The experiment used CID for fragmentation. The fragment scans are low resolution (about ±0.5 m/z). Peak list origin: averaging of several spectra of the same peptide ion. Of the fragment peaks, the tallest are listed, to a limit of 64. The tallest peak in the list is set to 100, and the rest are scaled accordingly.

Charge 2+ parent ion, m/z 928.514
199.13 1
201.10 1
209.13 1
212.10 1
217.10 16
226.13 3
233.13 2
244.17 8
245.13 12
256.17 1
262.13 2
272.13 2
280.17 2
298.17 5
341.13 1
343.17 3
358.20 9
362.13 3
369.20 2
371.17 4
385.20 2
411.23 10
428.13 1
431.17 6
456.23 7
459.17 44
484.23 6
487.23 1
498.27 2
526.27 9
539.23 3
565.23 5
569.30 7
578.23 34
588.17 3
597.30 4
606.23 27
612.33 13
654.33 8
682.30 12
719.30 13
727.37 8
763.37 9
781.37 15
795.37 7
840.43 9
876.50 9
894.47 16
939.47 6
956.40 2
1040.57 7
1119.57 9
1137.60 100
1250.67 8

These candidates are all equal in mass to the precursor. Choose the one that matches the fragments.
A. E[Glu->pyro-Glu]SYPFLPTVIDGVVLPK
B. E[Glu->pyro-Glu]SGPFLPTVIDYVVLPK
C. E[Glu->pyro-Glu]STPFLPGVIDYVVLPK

Candidate A: E[Glu->pyro-Glu]SYPFLPTVIDGVVLPK. b and y ions that find a matching peak: 15 for A, 4 for B and 3 for C.

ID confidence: 0.99
Ions assigned: [(226.13, "y2-H2O+"), (244.17, "y2+"), (362.13, "b3+"), (431.17, "a4+"), (456.23, "y4+"), (459.17, "b4+"), (569.30, "y11++"), (578.23, "a5+"), (588.17, "b5-H2O+"), (606.23, "b5+"), (612.33, "y6+"), (719.30, "b6+"), (727.37, "y7+"), (840.43, "y8+"), (939.47, "y9+"), (1040.57, "y10+"), (1119.57, "y11-H2O+"), (1137.60, "y11+"), (1250.67, "y12+")]